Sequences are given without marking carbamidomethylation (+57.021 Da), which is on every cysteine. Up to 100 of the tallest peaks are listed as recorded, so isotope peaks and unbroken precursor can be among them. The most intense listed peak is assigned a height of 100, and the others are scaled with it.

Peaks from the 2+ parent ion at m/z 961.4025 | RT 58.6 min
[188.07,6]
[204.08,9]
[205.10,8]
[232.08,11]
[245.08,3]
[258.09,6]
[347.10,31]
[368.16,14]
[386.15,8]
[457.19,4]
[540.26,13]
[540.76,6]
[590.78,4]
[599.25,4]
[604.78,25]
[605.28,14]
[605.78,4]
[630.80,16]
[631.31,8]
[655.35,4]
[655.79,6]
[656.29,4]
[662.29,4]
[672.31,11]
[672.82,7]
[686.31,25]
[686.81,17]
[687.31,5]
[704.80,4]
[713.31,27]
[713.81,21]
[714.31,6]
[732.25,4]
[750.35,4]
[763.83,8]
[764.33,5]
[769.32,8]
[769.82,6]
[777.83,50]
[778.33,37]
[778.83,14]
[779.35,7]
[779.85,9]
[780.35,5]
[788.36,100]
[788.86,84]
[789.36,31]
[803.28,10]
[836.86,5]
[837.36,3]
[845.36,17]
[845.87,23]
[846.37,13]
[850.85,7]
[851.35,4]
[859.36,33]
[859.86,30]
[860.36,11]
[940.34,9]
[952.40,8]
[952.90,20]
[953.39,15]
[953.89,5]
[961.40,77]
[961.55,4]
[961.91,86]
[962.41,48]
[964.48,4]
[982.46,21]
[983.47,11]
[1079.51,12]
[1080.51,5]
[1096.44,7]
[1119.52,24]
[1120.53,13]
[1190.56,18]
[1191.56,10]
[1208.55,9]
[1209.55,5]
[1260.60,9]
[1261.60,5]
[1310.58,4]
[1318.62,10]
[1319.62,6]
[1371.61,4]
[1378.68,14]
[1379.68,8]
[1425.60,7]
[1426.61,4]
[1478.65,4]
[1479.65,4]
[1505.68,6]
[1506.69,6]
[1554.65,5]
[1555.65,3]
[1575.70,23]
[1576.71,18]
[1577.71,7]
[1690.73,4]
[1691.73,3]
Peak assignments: 204.08 = a2 | 205.10 = y1 | 232.08 = b2 | 245.08 = int. DE | 258.09 = int. PC | 347.10 = b3 | 368.16 = y2 | 386.15 = int. PCQ | 457.19 = int. PCQA | 599.25 = b10 2+ | 655.79 = b11 2+ | 656.29 = b11 2+ isotope | 704.80 = b12-NH3 2+ | 713.31 = b12 2+ | 713.81 = b12 2+ isotope | 714.31 = b12 2+ 2nd isotope | 732.25 = b6 | 750.35 = int. PCQAHR | 769.32 = b13-NH3 2+ | 769.82 = b13-NH3 2+ isotope | 777.83 = b13 2+ | 778.33 = b13 2+ isotope | 778.83 = b13 2+ 2nd isotope | 779.35 = y12-H2O 2+ | 779.85 = y12-NH3 2+ | 780.35 = y12-NH3 2+ isotope | 788.36 = y12 2+ | 788.86 = y12 2+ isotope | 789.36 = y12 2+ 2nd isotope | 803.28 = b7 | 845.87 = y13 2+ | 846.37 = y13 2+ isotope | 850.85 = b14-NH3 2+ | 851.35 = b14-NH3 2+ isotope | 859.36 = b14 2+ | 859.86 = b14 2+ isotope | 860.36 = b14 2+ 2nd isotope | 940.34 = b8 | 952.40 = precursor-H2O 2+ | 952.90 = precursor-NH3 2+ | 953.39 = precursor-NH3 2+ isotope | 953.89 = precursor-NH3 2+ 2nd isotope | 961.40 = precursor 2+ | 961.91 = precursor 2+ isotope | 962.41 = precursor 2+ 2nd isotope | 982.46 = y7 | 983.47 = y7 isotope | 1096.44 = b9 | 1119.52 = y8 | 1120.53 = y8 isotope | 1190.56 = y9 | 1191.56 = y9 isotope | 1310.58 = b11 | 1318.62 = y10 | 1319.62 = y10 isotope | 1425.60 = b12 | 1426.61 = b12 isotope | 1478.65 = y11 | 1479.65 = y11 isotope | 1554.65 = b13 | 1555.65 = b13 isotope | 1575.70 = y12 | 1576.71 = y12 isotope | 1577.71 = y12 2nd isotope | 1690.73 = y13 | 1691.73 = y13 isotope
Likeliest peptide: CADPCQAHRTLDEYW [almost certain]
Formula: C81H116N24O27S2
Bond coverage: 13 of 14
Source protein: Uromodulin (UMOD, P07911)
Taxon: Homo sapiens
Order taken from the database: C1-A2

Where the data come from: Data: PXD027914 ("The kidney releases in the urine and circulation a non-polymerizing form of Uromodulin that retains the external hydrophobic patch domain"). This sample is of Homo sapiens origin. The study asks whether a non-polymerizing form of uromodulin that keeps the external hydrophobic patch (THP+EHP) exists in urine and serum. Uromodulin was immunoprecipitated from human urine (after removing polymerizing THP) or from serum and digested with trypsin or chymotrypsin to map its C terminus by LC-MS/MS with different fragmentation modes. The sample: method: Orbitrap Fusion Lumos, chymotrypsin digest, EThcD. Protein digestion was performed with chymotrypsin. Fragmentation | HCD.